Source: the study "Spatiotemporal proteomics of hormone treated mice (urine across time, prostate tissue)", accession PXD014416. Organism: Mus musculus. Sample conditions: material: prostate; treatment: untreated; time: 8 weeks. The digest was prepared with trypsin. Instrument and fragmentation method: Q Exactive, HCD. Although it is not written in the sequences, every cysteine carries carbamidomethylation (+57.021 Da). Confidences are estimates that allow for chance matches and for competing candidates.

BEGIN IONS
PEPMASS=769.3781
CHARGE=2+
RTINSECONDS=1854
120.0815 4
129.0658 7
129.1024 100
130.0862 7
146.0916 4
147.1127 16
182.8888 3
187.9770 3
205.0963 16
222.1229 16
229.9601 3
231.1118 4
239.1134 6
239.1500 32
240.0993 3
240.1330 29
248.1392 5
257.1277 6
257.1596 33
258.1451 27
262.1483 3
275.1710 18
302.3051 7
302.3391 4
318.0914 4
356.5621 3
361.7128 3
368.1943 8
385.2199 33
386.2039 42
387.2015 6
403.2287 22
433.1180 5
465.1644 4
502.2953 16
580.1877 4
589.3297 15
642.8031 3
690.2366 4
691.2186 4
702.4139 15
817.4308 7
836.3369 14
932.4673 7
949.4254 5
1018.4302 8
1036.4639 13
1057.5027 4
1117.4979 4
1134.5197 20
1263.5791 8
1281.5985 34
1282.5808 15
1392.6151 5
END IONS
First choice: KQFSDDDLSVQQK
How sure: 0.99
Next best: -
Chemical formula: C65H104N18O25
Monoisotopic mass: 1536.7420 Da
Matched intensity: 80%
Neutral mass: 1536.742 Da
Fragment annotation: y1-H2O at 129.10; y3-NH3 at 386.20; y11 at 1281.60; y3-H2O at 385.22; b2 at 257.16; b2-H2O at 239.15; b2-NH3 at 240.13; y2-NH3 at 258.15; y3 at 403.23; y10 at 1134.52; y2 at 275.17; y1 at 147.11; y4 at 502.30; y5 at 589.33; y6 at 702.41; b7 at 836.34; b9 at 1036.46; b11 at 1263.58; b9-H2O at 1018.43; y1-NH3 at 130.09; y8 at 932.47; y7 at 817.43; b3-NH3 at 387.20; y12-NH3 at 1392.62; SDDD internal at 433.12; b8 at 949.43; b10-H2O at 1117.50; FSDD internal at 465.16; SDD internal at 318.09; immonium F at 120.08